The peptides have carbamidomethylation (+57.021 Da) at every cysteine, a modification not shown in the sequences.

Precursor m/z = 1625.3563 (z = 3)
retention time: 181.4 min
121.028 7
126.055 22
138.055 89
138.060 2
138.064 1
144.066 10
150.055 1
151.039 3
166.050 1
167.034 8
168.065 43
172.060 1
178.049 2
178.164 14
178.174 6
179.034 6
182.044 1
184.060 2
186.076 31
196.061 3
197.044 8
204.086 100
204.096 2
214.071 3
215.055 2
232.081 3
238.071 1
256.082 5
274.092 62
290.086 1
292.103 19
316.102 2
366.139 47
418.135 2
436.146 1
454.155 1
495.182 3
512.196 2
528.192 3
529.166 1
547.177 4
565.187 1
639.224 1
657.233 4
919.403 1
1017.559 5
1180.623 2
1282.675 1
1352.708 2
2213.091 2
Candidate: unidentified
Precursor neutral mass: 4873.047 Da

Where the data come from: The study develops StrucGP, an algorithm for interpreting site-specific N-glycan structures on intact glycopeptides from tandem mass spectra. Intact glycopeptides from mouse brain, Drosophila cells and a mixture of four standard glycoproteins were analysed, using different combinations of desalting and enrichment columns and exoglycosidase digestions (sialidase, fucosidase, hexosaminidase, galactosidase) to validate the structure assignments. Sample conditions: organism: Mus musculus; material: brain; treatment: untreated; extract: C18 desalting, MAX then HILIC glycopeptide enrichment. Digested with trypsin. How were the spectra acquired? On Orbitrap Fusion Lumos, using HCD.